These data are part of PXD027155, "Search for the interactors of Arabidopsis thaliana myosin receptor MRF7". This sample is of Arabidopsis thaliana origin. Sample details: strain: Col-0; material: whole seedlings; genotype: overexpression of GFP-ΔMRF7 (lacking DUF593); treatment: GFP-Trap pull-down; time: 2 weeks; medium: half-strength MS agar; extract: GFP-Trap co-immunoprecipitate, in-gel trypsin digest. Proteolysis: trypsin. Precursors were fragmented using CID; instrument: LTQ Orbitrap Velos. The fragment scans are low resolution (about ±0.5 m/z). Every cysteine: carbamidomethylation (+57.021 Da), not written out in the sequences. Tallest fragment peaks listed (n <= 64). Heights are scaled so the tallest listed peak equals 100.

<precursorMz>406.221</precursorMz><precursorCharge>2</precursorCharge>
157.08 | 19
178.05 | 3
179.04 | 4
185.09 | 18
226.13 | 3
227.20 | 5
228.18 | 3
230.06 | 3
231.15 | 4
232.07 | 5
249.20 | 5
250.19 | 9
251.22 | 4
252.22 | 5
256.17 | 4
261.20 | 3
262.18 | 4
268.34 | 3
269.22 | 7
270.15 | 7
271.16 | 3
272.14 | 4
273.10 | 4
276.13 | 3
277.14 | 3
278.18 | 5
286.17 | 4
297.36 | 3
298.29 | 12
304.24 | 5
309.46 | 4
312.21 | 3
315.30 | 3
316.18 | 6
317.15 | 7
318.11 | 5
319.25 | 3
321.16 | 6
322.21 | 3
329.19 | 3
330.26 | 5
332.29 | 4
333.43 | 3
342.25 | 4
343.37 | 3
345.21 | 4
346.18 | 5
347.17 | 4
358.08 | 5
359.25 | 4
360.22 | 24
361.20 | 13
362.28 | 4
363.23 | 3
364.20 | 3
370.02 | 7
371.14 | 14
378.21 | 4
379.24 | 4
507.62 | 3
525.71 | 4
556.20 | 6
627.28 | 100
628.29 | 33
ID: AIADFFK
Est. probability: 0.75
Alternatives: none of these (prob. 0.25)
Observed mass: 810.427 Da
Identified fragments: 157.08 a2 | 185.09 b2 | 256.17 b3 | 371.14 b4 | 556.20 y4 | 627.28 y5 | 628.29 y5 isotope